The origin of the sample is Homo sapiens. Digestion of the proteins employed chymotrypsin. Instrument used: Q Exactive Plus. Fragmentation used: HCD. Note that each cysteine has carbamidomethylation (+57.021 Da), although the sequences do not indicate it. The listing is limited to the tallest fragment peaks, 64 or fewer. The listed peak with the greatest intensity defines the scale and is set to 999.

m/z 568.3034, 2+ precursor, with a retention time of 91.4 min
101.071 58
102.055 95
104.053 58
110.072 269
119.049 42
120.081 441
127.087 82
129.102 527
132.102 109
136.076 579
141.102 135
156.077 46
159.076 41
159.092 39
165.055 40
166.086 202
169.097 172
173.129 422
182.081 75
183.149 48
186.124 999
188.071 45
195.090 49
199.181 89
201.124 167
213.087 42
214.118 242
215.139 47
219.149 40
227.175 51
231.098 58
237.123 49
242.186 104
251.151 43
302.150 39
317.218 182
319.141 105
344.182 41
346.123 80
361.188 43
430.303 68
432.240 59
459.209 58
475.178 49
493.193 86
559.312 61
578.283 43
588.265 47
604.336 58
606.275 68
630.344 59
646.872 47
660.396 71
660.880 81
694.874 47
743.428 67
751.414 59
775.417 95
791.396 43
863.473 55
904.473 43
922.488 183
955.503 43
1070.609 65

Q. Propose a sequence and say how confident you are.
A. NVFDTELKGL (confidence 0.99)

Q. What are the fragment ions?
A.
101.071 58 unassigned
102.055 95 imm E
104.053 58 unassigned
110.072 269 unassigned
119.049 42 unassigned
120.081 441 imm F
127.087 82 unassigned
129.102 527 unassigned
132.102 109 y1
136.076 579 unassigned
141.102 135 unassigned
156.077 46 unassigned
159.076 41 unassigned
159.092 39 unassigned
165.055 40 unassigned
166.086 202 unassigned
169.097 172 unassigned
173.129 422 unassigned
182.081 75 unassigned
183.149 48 unassigned
186.124 999 a2
188.071 45 unassigned
195.090 49 unassigned
199.181 89 unassigned
201.124 167 unassigned
213.087 42 unassigned
214.118 242 b2
215.139 47 unassigned
219.149 40 unassigned
227.175 51 unassigned
231.098 58 unassigned
237.123 49 unassigned
242.186 104 unassigned
251.151 43 unassigned
302.150 39 unassigned
317.218 182 y3
319.141 105 unassigned
344.182 41 internal TEL
346.123 80 internal DTE
361.188 43 b3
430.303 68 y4
432.240 59 unassigned
459.209 58 internal DTEL
475.178 49 unassigned
493.193 86 internal FDTE
559.312 61 unassigned
578.283 43 unassigned
588.265 47 unassigned
604.336 58 unassigned
606.275 68 unassigned
630.344 59 unassigned
646.872 47 unassigned
660.396 71 y6
660.880 81 unassigned
694.874 47 unassigned
743.428 67 unassigned
751.414 59 unassigned
775.417 95 y7
791.396 43 unassigned
863.473 55 unassigned
904.473 43 y8-H2O
922.488 183 y8
955.503 43 unassigned
1070.609 65 unassigned

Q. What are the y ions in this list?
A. y1, y3, y4, y6, y7 and y8.

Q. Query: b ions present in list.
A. b2 and b3.